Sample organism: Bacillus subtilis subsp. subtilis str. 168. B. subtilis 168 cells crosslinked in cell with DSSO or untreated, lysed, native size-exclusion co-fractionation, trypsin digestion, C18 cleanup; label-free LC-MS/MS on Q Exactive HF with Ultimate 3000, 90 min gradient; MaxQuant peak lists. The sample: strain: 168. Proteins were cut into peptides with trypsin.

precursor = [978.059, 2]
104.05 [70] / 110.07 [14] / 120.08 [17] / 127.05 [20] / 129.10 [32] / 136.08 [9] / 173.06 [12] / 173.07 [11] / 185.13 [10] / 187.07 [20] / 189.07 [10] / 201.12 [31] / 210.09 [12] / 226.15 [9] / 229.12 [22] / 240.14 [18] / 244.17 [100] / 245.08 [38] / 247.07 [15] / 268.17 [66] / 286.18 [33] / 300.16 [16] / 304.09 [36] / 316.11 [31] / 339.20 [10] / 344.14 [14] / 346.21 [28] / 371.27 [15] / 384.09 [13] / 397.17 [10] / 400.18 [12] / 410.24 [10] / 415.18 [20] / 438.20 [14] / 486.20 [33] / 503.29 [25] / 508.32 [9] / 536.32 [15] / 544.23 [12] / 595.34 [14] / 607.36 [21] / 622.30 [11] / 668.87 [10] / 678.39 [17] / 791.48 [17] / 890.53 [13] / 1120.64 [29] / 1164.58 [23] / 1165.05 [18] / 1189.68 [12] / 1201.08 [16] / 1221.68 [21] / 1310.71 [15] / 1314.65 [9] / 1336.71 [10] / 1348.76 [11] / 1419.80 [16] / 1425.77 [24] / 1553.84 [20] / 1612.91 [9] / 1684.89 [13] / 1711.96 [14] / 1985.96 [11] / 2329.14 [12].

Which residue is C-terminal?
Lysine, K.

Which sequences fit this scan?
LTALHAALVNGGAFLYVPK (prob. 98%)

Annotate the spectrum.
244.17: y2, 1348.76: y13, 1419.80: y14, 286.18: b3, 536.32: b5, 607.36: b6, 678.39: b7, 791.48: b8, 1189.68: b13, 595.34: b13++, 668.87: b14++, 1711.96: b17, 129.10: y1-H2O, 226.15: y2-H2O, 268.17: b3-H2O, 508.32: a5, 110.07: immonium H, 120.08: immonium F, 136.08: immonium Y

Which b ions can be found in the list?
b3, b5, b6, b7, b8, b13, b14 and b17.

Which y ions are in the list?
y2, y13 and y14.

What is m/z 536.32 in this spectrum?
m/z: 536.32 | Ion: b5 | Description: the first 5 residues (LTALH), charge 1+

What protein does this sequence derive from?
Iron-sulfur cluster assembly protein SufD (sufD, O32165), residues 146 to 164.